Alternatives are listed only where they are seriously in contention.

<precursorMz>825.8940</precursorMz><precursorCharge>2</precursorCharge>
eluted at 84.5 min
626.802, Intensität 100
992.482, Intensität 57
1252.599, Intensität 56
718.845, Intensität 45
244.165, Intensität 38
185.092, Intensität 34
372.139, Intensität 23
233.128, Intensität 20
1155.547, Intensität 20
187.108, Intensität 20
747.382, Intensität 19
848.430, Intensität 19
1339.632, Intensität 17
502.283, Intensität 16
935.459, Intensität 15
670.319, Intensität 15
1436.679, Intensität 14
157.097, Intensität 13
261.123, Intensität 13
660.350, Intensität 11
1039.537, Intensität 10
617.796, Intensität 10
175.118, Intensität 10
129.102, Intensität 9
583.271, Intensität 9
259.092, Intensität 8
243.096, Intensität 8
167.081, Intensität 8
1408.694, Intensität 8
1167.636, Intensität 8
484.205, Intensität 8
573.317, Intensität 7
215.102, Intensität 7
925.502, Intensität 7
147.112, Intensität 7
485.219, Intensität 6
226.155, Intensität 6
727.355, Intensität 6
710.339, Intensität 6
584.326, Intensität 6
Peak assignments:
* 175.118 = y_1 +R
* 502.283 = y_4 +PVM
* 573.317 = y_5 +A
* 660.350 = y_6 +S
* 747.382 = y_7 +S
* 848.430 = y_8 +T
* 935.459 = y_9 +S
* 992.482 = y_10 +G
* 1155.547 = y_11 +Y
* 1252.599 = y_12 +P
* 626.802 = y_12^2
* 1339.632 = y_13 +S
* 670.319 = y_13^2
* 1436.679 = y_14 +P
* 718.845 = y_14^2
* 215.102 = b_2 +DV
* 617.796 = y_12-H2O^2
* 710.339 = y_14-NH3^2
* 187.108 = a_2
* 157.097 = int PS-CO
* 167.081 = int PS-H2O
* 185.092 = int PS
* 233.128 = int PY-CO
* 261.123 = int PY
Best match: DVPSPYGSTSSAPVMR (firm)
Molecular formula: C70H111N19O25S | Calculated mass: 1649.7719 Da | Precursor mass error: +0.9 ppm | Backbone bonds with an ion: 12 of 15 | Measured neutral mass: 1649.773 Da | Residues whose order the peaks leave open: D1-V2, P13-M15

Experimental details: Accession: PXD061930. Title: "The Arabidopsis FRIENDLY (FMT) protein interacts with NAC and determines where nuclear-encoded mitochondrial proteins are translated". The sample under study is from Arabidopsis thaliana. Experimental condition: material: seedlings; time: 8 days growth, 6 h biotin labelling; medium: liquid medium; extract: streptavidin-purified biotinylated proteins, on-bead trypsin digest. Enzyme used for proteolysis: trypsin. These spectra were measured on Q Exactive Plus.